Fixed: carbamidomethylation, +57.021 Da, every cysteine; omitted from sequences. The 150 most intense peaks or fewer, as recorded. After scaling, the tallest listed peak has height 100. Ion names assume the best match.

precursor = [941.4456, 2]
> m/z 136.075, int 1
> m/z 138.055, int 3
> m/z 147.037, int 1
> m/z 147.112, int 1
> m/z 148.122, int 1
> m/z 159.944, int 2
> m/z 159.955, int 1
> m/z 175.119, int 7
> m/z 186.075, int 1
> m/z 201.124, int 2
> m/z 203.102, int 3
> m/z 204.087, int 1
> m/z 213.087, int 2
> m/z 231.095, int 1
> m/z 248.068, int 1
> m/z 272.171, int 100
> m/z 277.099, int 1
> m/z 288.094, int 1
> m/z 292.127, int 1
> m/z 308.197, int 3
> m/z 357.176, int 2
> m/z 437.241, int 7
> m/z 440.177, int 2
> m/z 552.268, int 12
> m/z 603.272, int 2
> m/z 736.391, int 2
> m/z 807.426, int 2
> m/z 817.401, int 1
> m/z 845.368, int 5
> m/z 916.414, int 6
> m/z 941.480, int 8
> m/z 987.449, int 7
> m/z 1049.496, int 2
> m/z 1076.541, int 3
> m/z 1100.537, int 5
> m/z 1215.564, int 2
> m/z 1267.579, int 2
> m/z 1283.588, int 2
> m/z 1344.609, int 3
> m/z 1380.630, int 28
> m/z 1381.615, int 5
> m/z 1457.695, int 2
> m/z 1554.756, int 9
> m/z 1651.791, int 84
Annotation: {"175.119": "y(1)", "272.171": "y(2)", "603.272": "y(5)", "845.368": "y(7)", "916.414": "y(8)", "987.449": "y(9)", "1100.537": "y(10)", "1215.564": "y(11)", "1344.609": "y(12)", "1457.695": "y(13)", "1554.756": "y(14)", "1651.791": "y(15)", "231.095": "b(2)", "817.401": "y(15)-H2O++", "213.087": "b(2)-H2O", "203.102": "a(2)", "308.197": "PPL internal", "437.241": "PPLE internal", "552.268": "PPLED internal"}
Best match: ETPPLEDLAANQSEDPR (secure)
Calculated monoisotopic mass: 1880.8752 Da
Cleavages seen: 12 of 16
Protein: Protein dispatched homolog 3 (DISP3, Q9P2K9)
Position in protein: 206-222
Observed mass: 1880.877 Da

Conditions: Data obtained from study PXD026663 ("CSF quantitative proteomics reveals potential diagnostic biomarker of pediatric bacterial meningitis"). Origin (species): Homo sapiens. Experimental condition: material: cerebrospinal fluid. For digestion, trypsin was used. Acquired on Q Exactive. Multiply charged fragments may be listed at their singly charged m/z, since the data were charge-deconvoluted.